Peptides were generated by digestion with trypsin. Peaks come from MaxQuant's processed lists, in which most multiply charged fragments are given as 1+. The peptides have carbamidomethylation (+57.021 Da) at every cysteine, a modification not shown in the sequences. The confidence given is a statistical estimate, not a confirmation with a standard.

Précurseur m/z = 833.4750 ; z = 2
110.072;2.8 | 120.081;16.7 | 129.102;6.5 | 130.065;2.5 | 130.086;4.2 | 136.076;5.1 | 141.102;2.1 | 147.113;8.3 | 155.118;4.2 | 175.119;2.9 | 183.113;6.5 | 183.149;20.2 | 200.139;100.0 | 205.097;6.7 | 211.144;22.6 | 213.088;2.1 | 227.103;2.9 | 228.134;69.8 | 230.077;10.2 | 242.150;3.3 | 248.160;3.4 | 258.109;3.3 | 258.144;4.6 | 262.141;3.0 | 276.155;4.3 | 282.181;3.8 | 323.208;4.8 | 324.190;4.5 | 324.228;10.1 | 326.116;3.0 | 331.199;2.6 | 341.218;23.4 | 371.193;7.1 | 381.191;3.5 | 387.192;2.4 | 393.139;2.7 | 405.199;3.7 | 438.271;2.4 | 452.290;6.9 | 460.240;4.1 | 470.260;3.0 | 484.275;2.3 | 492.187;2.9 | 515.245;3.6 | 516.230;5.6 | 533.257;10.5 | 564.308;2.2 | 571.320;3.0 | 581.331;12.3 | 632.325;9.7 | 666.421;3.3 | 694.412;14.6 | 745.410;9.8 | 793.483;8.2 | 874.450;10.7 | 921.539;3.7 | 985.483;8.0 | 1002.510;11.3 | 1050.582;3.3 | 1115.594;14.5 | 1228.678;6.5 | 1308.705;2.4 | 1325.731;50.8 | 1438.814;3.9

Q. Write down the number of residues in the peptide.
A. 14 amino acid residues.

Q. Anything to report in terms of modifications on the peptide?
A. Negative.

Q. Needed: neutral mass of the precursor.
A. First m/z − 1.00728, then × 2: 1664.935 Da.

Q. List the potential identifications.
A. NILPLLQELVQEEK, 99%

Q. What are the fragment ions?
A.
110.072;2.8 n/a | 120.081;16.7 n/a | 129.102;6.5 y1-H2O | 130.065;2.5 n/a | 130.086;4.2 y1-NH3 | 136.076;5.1 n/a | 141.102;2.1 n/a | 147.113;8.3 y1 | 155.118;4.2 n/a | 175.119;2.9 n/a | 183.113;6.5 n/a | 183.149;20.2 int. LP-CO | 200.139;100.0 a2 | 205.097;6.7 n/a | 211.144;22.6 int. LP | 213.088;2.1 n/a | 227.103;2.9 n/a | 228.134;69.8 b2 | 230.077;10.2 n/a | 242.150;3.3 int. LQ | 248.160;3.4 n/a | 258.109;3.3 int. QE | 258.144;4.6 y2-H2O | 262.141;3.0 n/a | 276.155;4.3 y2 | 282.181;3.8 n/a | 323.208;4.8 b3-H2O | 324.190;4.5 b3-NH3 | 324.228;10.1 int. ILP | 326.116;3.0 n/a | 331.199;2.6 n/a | 341.218;23.4 b3 | 371.193;7.1 int. LQE | 381.191;3.5 n/a | 387.192;2.4 n/a | 393.139;2.7 n/a | 405.199;3.7 y3 | 438.271;2.4 b4 | 452.290;6.9 int. PLLQ | 460.240;4.1 n/a | 470.260;3.0 int. QELV | 484.275;2.3 int. LLQE | 492.187;2.9 n/a | 515.245;3.6 y4-H2O | 516.230;5.6 y4-NH3 | 533.257;10.5 y4 | 564.308;2.2 n/a | 571.320;3.0 n/a | 581.331;12.3 int. PLLQE | 632.325;9.7 y5 | 666.421;3.3 n/a | 694.412;14.6 int. PLLQEL | 745.410;9.8 y6 | 793.483;8.2 n/a | 874.450;10.7 y7 | 921.539;3.7 b8 | 985.483;8.0 y8-NH3 | 1002.510;11.3 y8 | 1050.582;3.3 n/a | 1115.594;14.5 y9 | 1228.678;6.5 y10 | 1308.705;2.4 y11-NH3 | 1325.731;50.8 y11 | 1438.814;3.9 y12

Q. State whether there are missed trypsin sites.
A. It has none.

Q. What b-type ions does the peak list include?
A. b2, b3, b4 and b8.

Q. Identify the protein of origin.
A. Elongator complex protein 5 (LOC118274715, A0A9R0DCN7, Spodoptera frugiperda), residues 21 to 34.

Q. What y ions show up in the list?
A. y1, y2, y3, y4, y5, y6, y7, y8, y9, y10, y11 and y12.